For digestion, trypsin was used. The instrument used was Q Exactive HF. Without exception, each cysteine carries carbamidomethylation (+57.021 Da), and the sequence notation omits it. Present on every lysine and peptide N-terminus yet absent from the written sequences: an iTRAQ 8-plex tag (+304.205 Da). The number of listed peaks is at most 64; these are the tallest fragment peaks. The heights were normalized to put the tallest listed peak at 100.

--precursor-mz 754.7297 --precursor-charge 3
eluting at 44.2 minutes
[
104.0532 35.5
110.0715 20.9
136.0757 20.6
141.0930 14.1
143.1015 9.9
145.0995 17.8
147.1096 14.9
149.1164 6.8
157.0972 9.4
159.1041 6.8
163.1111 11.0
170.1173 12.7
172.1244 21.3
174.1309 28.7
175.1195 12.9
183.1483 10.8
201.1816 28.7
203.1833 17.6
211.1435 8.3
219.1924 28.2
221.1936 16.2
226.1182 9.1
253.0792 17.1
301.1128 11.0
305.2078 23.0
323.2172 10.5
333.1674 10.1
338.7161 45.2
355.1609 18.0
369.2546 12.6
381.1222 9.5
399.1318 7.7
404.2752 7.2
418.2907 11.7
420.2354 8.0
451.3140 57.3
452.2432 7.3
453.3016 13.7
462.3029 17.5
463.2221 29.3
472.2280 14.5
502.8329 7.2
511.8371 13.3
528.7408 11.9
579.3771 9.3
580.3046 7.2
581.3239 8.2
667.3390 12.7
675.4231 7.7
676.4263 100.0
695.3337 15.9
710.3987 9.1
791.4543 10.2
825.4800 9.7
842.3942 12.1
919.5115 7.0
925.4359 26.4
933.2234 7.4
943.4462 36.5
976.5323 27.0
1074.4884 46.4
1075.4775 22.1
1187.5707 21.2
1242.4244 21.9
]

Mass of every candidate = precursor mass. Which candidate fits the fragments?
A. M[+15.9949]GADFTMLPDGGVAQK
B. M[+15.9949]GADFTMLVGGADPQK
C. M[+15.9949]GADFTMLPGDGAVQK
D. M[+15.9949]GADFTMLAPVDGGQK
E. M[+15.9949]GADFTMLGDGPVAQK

B, namely M[+15.9949]GADFTMLVGGADPQK.

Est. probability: 99%
Identified fragments: 676.4263 is y3; 451.3140 is y1; 1074.4884 is b7; 338.7161 is y3^2; 943.4462 is b6; 104.0532 is Imm-M; 976.5323 is y7; 925.4359 is b6-H2O; 1187.5707 is b8; 695.3337 is b4; 667.3390 is a4; 842.3942 is b5; 301.1128 is int GGAD; 791.4543 is y4; 157.0972 is int VG; 579.3771 is y2; 226.1182 is int PQ; 452.2432 is b1; 580.3046 is b3; 919.5115 is y6